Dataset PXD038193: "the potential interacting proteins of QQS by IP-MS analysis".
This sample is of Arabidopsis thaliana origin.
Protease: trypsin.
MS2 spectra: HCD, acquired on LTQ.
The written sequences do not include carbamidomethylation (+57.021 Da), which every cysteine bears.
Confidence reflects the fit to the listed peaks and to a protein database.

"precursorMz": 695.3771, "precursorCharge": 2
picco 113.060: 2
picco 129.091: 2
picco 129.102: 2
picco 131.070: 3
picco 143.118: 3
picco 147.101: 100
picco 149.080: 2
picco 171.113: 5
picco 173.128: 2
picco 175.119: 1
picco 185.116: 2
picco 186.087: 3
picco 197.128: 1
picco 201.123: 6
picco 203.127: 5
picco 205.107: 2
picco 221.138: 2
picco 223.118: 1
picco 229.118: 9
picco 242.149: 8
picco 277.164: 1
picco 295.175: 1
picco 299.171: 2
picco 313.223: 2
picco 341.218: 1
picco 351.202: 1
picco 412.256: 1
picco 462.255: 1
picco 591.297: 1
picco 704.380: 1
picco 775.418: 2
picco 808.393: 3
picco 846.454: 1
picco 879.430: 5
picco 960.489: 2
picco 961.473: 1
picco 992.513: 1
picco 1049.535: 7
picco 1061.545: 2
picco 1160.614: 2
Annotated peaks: 175.119 y1, 808.393 y6, 879.430 y7, 992.513 y8, 1049.535 y9, 171.113 b2, 242.149 b3, 341.218 b4, 143.118 a2, 313.223 a4
Candidate peptides: {"VAAVGIATQFQER": "99%"}
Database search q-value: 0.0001; Residues whose order the peaks leave open: V1-A2, T8-E12